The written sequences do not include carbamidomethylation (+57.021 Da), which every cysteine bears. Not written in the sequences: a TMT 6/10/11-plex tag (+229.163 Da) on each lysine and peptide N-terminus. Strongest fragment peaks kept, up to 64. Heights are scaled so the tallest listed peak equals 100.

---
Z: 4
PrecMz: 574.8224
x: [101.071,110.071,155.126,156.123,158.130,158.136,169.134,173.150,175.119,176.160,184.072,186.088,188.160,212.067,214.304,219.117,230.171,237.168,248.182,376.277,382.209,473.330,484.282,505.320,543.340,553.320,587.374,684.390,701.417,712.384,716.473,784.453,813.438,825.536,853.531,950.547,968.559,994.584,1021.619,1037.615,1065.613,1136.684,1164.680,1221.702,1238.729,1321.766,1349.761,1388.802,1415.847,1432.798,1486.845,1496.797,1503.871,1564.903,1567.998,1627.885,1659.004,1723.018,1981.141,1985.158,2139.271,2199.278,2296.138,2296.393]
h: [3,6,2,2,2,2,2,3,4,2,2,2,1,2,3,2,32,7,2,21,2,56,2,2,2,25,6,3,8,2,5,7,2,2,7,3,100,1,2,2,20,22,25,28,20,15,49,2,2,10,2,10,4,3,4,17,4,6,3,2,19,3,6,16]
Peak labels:
mz,ion
376.277,y1 +K
473.330,y2 +P
237.168,y2^2
587.374,y3 +N
701.417,y4 +N
716.473,b2 +KE
853.531,b3 +H
968.559,b4 +D
1065.613,b5 +P
1164.680,b6 +V
1221.702,b7 +G
1349.761,b8 +Q
1496.797,b9 +M(ox)
684.390,y4-17
950.547,b4-18
1432.798,b9-64
825.536,a3
1037.615,a5
1136.684,a6
1321.766,a8
186.088,internal GQ
382.209,internal PVGQ
101.071,imm. Q
110.071,imm. H
230.171,tag ion
Top hit: KEHDPVGQM(ox)VNNPK
Match probability: 99%
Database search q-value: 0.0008; Protein: Exportin-2 (CSE1L, P55060); Position in protein: 912-925; Order not fixed by the main ion series: K1-E2

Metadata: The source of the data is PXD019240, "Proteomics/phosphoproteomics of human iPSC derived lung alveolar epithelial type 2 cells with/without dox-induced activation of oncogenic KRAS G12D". Source organism: Homo sapiens. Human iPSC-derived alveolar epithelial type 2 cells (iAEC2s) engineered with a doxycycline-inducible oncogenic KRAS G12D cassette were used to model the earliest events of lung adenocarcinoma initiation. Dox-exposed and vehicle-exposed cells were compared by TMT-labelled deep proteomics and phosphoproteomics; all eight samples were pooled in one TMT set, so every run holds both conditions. The digest was prepared with trypsin. The experiment used Q Exactive HF-X as its mass spectrometer. Note that fragments of known charge are reported as if singly charged.